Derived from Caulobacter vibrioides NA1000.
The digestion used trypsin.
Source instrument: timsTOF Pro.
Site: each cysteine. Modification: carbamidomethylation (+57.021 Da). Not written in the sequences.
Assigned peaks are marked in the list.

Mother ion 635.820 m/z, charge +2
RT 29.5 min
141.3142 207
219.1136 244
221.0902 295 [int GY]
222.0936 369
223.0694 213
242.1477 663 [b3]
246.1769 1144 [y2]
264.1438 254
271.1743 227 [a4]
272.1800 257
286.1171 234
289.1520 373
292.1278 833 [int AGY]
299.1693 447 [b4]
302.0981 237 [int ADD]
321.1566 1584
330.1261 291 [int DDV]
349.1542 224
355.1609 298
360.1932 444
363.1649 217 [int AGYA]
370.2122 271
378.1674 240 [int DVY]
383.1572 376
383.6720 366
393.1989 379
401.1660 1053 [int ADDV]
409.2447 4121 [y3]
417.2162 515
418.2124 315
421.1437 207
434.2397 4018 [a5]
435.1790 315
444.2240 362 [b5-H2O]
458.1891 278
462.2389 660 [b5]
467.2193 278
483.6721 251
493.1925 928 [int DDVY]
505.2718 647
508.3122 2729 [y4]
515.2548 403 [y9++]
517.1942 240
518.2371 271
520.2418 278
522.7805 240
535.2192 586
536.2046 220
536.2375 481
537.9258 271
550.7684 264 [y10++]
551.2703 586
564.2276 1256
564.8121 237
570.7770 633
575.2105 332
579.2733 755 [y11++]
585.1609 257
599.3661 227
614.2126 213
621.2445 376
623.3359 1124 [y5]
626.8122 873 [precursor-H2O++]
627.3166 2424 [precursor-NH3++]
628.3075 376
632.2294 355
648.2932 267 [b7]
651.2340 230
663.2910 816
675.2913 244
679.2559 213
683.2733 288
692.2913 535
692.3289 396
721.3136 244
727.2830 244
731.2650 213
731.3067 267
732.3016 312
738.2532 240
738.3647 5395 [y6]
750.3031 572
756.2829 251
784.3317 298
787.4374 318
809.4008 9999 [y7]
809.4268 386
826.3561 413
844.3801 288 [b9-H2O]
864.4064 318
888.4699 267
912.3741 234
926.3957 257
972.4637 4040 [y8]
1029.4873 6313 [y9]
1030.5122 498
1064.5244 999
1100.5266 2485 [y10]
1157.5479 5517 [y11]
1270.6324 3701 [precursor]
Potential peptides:
  LGAGYADDVYVK 0.99
Mods: none | Matched intensity: 71% | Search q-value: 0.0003 | Taxon: Caulobacter vibrioides | Termini: one end was not made by the enzyme